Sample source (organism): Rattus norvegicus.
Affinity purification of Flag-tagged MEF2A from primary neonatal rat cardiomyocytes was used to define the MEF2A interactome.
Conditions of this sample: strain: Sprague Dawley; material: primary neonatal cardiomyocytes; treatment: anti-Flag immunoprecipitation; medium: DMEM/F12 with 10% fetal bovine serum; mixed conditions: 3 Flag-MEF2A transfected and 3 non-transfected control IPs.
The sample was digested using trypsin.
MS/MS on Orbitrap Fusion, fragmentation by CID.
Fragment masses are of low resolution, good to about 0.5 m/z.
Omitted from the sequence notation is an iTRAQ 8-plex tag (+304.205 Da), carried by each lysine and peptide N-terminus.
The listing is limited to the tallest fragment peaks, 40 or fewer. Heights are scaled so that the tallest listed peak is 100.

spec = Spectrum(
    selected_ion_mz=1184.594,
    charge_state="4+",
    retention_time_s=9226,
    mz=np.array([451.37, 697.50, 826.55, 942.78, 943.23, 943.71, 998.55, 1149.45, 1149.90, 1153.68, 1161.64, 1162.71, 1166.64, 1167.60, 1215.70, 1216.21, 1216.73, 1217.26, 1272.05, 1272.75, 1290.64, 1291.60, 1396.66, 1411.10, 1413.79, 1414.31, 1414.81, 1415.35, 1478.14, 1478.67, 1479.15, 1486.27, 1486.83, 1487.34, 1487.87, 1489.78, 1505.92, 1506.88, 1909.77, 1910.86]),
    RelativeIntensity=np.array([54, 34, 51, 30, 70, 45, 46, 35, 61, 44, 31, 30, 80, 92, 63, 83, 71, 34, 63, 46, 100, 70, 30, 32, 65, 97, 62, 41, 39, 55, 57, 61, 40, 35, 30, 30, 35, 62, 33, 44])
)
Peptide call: M[Oxidation]NEVGFYEPFMDEPSVIPNKPYTEEELVEFVK (confidence 0.90)
PTMs: oxidation on M1
Chemical formula: C196[13C]21H328N45[15N]3O65S2
Monoisotopic mass: 4734.3893 Da
Taxon: Rattus norvegicus
Precursor neutral mass: 4734.347 Da
Order not fixed by the main ion series: M1-F6, P9-D12, P14-V16, P18-E25, E26-V28, F30-V31
Identified fragments:
* 451.37 = y1
* 697.50 = y3
* 826.55 = y4
* 1167.60 = y7
* 1215.70 = y15^2
* 1272.05 = y16^2
* 1413.79 = y19^2
* 943.23 = y19^3
* 1478.67 = y20^2
* 1149.45 = y24^3
* 998.55 = b6
* 1161.64 = b7
* 1290.64 = b8
* 1909.77 = b13
* 1153.68 = b17^2
* 1291.60 = b8 13C
* 1910.86 = b13 13C